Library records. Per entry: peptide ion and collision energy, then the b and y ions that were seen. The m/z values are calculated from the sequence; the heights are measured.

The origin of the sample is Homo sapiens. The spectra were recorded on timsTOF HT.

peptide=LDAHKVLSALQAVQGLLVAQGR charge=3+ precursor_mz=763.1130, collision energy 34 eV
360.199 55 y3
431.236 61 y4
530.305 46 y5
588.840 100 b11++
624.359 36 b12++
643.389 59 y6
664.378 58 b6
673.893 44 b13++
737.922 63 b14++
756.473 37 y7
766.433 74 b15++
813.494 82 y8
879.517 58 b17++
929.051 44 b18++
941.553 30 y9
964.570 42 b19++
1040.621 73 y10
1048.615 58 b10
1111.658 40 y11
1346.779 33 b13

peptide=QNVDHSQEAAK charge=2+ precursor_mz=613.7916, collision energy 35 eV
342.177 84 b3
546.288 79 y5
633.320 49 y6
681.295 69 b6
770.379 32 y7
809.354 69 b7
885.406 92 y8
938.396 72 b8
984.474 76 y9
1009.433 100 b9

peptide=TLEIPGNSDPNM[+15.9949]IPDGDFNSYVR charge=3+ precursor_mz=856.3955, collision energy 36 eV
344.182 57 b3
457.266 52 b4
524.283 62 y4
554.318 30 b5
585.265 48 y10++
611.340 19 b6
638.326 37 y5
641.807 46 y11++
725.383 54 b7
785.394 46 y6
812.415 25 b8
820.872 30 y14++
900.421 22 y7
927.442 31 b9
957.442 21 y8
978.923 39 y17++
1007.434 27 y18++
1024.495 28 b10
1055.960 43 y19++
1072.469 44 y9
1112.502 36 y20++
1138.537 16 b11
1169.522 100 y10
1282.606 33 y11
1285.573 69 b12
1398.657 21 b13

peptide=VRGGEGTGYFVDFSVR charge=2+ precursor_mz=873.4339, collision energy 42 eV
361.219 25 y3
499.262 37 b5
508.288 57 y4
623.315 100 y5
722.383 73 y6
869.452 66 y7
877.416 40 b9
1032.515 42 y8
1089.536 27 y9
1123.553 49 b11
1238.580 33 b12
1247.605 24 y11
1490.691 30 y14

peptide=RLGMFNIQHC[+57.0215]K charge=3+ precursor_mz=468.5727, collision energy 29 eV
270.192 31 b2
307.143 14 y2
327.214 39 b3
444.202 90 y3
458.254 100 b4
539.252 18 y8++
572.261 13 y4
605.323 14 b5
629.303 20 b10++
685.345 17 y5
719.366 46 b6
799.388 12 y6
832.450 34 b7
946.456 11 y7
960.508 21 b8

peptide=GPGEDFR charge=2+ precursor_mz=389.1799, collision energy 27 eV
322.187 100 y2
341.146 64 b4
437.214 40 y3
566.257 36 y4
623.278 77 y5